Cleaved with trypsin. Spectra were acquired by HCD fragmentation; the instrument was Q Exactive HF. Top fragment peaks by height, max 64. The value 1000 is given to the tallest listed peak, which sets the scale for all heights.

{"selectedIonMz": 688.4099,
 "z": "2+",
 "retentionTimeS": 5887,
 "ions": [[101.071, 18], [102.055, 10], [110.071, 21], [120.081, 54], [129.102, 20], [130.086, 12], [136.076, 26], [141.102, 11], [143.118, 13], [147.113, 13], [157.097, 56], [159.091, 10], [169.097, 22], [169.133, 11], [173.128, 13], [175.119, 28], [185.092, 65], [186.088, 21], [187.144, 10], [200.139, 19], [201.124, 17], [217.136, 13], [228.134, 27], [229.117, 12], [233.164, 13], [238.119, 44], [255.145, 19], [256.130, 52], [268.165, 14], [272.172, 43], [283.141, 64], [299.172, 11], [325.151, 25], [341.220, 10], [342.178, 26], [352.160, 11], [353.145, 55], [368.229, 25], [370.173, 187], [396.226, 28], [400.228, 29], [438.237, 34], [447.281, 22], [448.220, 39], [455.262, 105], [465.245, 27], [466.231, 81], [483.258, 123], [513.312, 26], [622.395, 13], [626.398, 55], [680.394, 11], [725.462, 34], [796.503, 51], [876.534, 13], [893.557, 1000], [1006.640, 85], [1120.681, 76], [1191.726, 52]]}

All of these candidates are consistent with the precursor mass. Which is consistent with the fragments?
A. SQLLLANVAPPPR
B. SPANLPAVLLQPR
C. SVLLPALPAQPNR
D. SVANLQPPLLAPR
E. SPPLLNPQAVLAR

It is B, SPANLPAVLLQPR. Counting the matched b and y ions gives 3 for A, 16 for B, 1 for C, 2 for D and 3 for E.

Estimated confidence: almost certain
Fragment assignments:
Imm-Q 101.07
PA-CO internal 141.10
a(2)+ 157.10
PA internal 169.10
y(1)+ 175.12
b(2)+ 185.09
AN internal 186.09
a(3)+ 228.13
b(3)-H2O+ 238.12
y(2)-NH3+ 255.15
b(3)+ 256.13
PAV internal 268.17
y(2)+ 272.17
PAN internal 283.14
ANL internal 299.17
a(4)+ 342.18
b(4)-H2O+ 352.16
b(4)-NH3+ 353.15
b(4)+ 370.17
PANL internal 396.23
y(3)+ 400.23
y(8)++ 447.28
a(5)+ 455.26
b(5)-H2O+ 465.25
b(5)-NH3+ 466.23
b(5)+ 483.26
y(4)+ 513.31
PAVLLQ internal 622.40
y(5)+ 626.40
y(6)+ 725.46
y(7)+ 796.50
y(8)-NH3+ 876.53
y(8)+ 893.56
y(9)+ 1006.64
y(10)+ 1120.68
y(11)+ 1191.73